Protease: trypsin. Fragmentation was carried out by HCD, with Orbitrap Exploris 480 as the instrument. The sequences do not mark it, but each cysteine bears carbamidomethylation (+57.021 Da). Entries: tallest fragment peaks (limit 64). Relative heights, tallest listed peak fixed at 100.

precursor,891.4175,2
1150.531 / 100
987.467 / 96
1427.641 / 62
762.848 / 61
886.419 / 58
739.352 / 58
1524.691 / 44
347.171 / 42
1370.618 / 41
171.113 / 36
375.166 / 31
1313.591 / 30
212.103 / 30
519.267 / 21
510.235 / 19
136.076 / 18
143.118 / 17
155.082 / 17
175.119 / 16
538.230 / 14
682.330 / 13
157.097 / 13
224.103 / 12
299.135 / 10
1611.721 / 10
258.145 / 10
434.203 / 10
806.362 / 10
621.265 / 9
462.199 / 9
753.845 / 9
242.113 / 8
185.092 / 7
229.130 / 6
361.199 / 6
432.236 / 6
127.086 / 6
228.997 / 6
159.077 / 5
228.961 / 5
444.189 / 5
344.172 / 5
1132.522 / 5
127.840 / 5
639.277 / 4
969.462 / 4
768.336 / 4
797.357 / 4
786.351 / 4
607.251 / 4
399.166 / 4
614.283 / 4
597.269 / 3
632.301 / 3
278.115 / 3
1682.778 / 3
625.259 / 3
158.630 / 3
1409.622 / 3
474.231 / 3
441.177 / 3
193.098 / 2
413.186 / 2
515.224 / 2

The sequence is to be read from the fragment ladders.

Precursor neutral mass is 1780.820 Da (m/z 891.4175, charge state 2+).

y series from the C-terminal end, starting value H2O + H+ (19.018):
y1 175.119: +156.101 = R
y2 361.199: +186.080 = W
y3 432.236: +71.037 = A
y4 519.267: +87.031 = S
y5 682.330: +163.063 = Y
y6 739.352: +57.022 = G
y7 886.419: +147.067 = F
y8 987.467: +101.048 = T
y9 1150.531: +163.064 = Y
y10 1313.591: +163.060 = Y
y11 1370.618: +57.027 = G
y12 1427.641: +57.023 = G
y13 1524.691: +97.050 = P
y14 1611.721: +87.030 = S
Taking the last y ion from MH+ leaves 170.11 = a gap that may be A + V, or G + L/I (this step gives no order)

Start at 1.007 (a proton) and follow the b series from the N-terminus:
b2 171.113: +170.106 = a gap that may be A + V, or G + L/I (this step gives no order)
b3 258.145: +87.032 = S
b ion 632.301: +374.156 = a gap that this step does not resolve

What the steps support is [170.106 Da]SPGGYYTFGYSAWR; they leave the rest open.

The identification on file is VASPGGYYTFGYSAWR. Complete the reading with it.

VA weighs 170.106, for the gap of 170.106.
Calculated mass 1780.821 Da; observed 1780.820 Da.

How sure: 0.99
Ions assigned: 175.119 y1, 361.199 y2, 432.236 y3, 519.267 y4, 682.330 y5, 739.352 y6, 886.419 y7, 987.467 y8, 1150.531 y9, 1313.591 y10, 1370.618 y11, 1427.641 y12, 1524.691 y13, 762.848 y13++, 1611.721 y14, 806.362 y14++, 171.113 b2, 258.145 b3, 632.301 b7, 344.172 y2-NH3, 969.462 y8-H2O, 1132.522 y9-H2O, 1409.622 y12-H2O, 753.845 y13-H2O++, 797.357 y14-H2O++, 143.118 a2, 127.086 int. PG-CO, 155.082 int. PG, 157.097 int. SP-CO, 159.077 int. AS, 185.092 int. SP, 212.103 int. PGG, 224.103 int. SPG-H2O, 242.113 int. SPG, 278.115 int. GGY, 299.135 int. SPGG, 375.166 int. PGGY, 441.177 int. GGYY, 538.230 int. PGGYY, 639.277 int. PGGYYT, 136.076 Y immonium